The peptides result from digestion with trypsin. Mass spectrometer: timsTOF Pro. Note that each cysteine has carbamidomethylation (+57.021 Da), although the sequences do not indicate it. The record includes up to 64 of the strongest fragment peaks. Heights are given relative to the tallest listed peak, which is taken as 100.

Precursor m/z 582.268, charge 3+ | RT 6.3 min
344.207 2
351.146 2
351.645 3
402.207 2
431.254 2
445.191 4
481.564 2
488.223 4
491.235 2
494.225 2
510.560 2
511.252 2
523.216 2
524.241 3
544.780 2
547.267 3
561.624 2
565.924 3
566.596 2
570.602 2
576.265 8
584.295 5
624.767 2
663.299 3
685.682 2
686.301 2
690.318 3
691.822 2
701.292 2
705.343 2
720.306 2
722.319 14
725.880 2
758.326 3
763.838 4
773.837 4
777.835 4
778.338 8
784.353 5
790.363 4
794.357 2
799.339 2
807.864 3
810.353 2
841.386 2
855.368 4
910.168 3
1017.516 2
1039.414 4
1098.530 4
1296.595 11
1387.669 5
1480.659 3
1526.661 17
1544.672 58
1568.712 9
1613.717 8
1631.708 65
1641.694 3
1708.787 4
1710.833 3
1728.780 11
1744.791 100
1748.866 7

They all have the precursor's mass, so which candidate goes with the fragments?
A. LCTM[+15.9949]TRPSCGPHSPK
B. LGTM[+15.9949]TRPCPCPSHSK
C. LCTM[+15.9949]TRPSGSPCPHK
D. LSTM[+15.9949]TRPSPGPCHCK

D, sequence LSTM[+15.9949]TRPSPGPCHCK. Matching the b and y ions to the spectrum gives 1 for A, 1 for B, 1 for C and 8 for D.

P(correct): 0.99
Assignments: precursor at 1744.791, y14 at 1631.708, y13 at 1544.672, y13-18 at 1526.661, y12(2+) at 722.319, y11 at 1296.595, precursor-18(3+) at 576.265, y14-18 at 1613.717, y13-18(2+) at 763.838, y7 at 855.368, y12-64(2+) at 690.318, b7(2+) at 402.207, y5 at 701.292, y5(2+) at 351.146